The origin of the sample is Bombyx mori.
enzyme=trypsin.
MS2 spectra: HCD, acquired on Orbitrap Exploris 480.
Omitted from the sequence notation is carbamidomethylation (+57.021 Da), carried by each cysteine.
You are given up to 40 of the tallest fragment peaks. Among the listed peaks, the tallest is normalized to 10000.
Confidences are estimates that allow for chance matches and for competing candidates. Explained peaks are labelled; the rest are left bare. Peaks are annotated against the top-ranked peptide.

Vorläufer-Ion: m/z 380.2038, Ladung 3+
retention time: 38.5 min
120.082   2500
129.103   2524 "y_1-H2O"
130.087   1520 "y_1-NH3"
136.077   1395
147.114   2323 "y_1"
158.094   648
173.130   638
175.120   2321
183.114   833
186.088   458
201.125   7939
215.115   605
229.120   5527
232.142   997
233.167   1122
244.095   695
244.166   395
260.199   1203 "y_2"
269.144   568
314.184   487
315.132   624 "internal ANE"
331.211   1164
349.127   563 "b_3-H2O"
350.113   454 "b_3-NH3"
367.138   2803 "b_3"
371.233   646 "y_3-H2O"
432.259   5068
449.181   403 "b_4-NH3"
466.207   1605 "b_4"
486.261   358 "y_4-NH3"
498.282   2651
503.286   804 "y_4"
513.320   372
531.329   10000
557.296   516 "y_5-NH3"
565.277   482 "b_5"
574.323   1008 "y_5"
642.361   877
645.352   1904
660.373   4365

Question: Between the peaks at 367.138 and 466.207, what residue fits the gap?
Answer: The interval measures 99.069 and matches valine (V), residue mass 99.068.

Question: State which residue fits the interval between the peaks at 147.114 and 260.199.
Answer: Taking the difference yields 113.085, in agreement with leucine or isoleucine (L/I), residue mass 113.084.

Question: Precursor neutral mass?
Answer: Using (m/z − 1.00728) × 3, the mass is 1137.590 Da.

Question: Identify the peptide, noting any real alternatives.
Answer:
1. DNHVVANELK [0.99]

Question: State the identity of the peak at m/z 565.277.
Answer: Ion b_5 is the peak at m/z 565.277: the first 5 residues (DNHVV), charge 1+.

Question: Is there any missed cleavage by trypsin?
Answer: No missed cleavages.